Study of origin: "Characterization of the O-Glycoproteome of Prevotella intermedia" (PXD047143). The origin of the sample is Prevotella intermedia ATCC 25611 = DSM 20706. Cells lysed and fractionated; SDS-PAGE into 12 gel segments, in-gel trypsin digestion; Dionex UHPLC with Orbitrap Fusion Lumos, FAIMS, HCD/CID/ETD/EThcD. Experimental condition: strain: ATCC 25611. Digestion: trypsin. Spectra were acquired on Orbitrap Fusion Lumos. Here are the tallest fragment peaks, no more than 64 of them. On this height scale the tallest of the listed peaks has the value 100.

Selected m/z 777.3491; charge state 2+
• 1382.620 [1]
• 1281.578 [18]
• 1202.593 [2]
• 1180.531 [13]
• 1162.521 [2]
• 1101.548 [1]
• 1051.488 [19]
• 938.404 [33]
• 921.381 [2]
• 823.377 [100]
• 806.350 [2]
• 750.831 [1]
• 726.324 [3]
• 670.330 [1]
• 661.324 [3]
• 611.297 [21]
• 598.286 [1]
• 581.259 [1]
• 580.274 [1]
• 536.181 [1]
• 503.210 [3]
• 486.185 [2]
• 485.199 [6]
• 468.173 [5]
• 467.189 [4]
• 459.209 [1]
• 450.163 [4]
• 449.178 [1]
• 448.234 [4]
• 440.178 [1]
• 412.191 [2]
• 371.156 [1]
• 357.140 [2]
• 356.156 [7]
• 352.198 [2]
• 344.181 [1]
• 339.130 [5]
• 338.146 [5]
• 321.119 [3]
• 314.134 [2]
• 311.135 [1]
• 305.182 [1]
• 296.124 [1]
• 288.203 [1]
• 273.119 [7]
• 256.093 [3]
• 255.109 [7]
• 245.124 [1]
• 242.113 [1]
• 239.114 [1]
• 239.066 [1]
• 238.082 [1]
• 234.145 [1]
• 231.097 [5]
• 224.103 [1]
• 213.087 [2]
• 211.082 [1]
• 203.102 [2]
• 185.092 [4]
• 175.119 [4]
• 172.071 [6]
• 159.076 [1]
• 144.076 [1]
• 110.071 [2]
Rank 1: NGTTEIDPDYC(+57.02)IR
Probability correct: 99%
Alternatives: -
Molecular formula: C64H100N18O25S | Calculated mass: 1552.6828 Da | Precursor mass error: +0.6 ppm | Bonds covered: 11 of 12 | Neutral mass: 1552.684 Da
Fragment ions:
a2	144.076
int(GT)	159.076
b2	172.071
y1	175.119
int(DP-CO)	185.092
int(TT)	203.102
int(DP)	213.087
int(TE)	231.097
a3	245.124
b3-H2O	255.109
b3-NH3	256.093
b3	273.119
y2	288.203
int(TEI)	344.181
b4-H2O	356.156
b4-NH3	357.140
y6++	412.191
y3	448.234
int(TEID)	459.209
b5-H2O	485.199
b5-NH3	486.185
b5	503.210
int(PDYC(+57.02))	536.181
b6-H2O	598.286
y4	611.297
y5	726.324
y6-NH3	806.350
y6	823.377
y7-NH3	921.381
y7	938.404
y8	1051.488
y9-H2O	1162.521
y9	1180.531
y10	1281.578
y11	1382.620